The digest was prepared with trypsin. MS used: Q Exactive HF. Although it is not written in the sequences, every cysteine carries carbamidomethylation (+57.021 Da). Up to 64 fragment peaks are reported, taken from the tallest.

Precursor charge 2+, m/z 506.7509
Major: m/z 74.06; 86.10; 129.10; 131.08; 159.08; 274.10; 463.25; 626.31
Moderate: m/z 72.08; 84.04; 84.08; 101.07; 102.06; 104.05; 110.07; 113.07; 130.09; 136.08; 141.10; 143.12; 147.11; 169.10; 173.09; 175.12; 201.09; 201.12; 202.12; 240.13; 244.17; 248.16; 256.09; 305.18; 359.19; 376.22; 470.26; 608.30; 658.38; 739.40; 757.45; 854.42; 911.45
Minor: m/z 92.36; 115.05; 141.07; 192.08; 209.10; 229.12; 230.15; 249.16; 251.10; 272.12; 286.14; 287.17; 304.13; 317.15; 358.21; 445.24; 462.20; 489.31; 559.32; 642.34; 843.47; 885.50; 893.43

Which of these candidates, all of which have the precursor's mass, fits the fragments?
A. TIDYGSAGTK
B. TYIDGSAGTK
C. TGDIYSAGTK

Choice C, TGDIYSAGTK. The number of matched b and y ions is 6 for A, 6 for B and 11 for C.

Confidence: 0.99
Assignments:
  74.06 a1
  84.08 Imm-K-NH3
  86.10 Imm-L/I
  129.10 y1-H2O
  130.09 y1-NH3
  131.08 a2
  136.08 Imm-Y
  141.07 b2-H2O
  147.11 y1
  159.08 b2
  201.12 int DI-CO
  229.12 int DI
  230.15 y2-H2O
  248.16 y2
  251.10 int YS
  256.09 b3-H2O
  274.10 b3
  286.14 int GDI
  287.17 y3-H2O
  305.18 y3
  317.15 int SAGT
  358.21 y4-H2O
  359.19 y4-NH3
  376.22 y4
  445.24 y5-H2O
  463.25 y5
  608.30 y6-H2O
  626.31 y6
  739.40 y7
  854.42 y8
  893.43 y9-H2O
  911.45 y9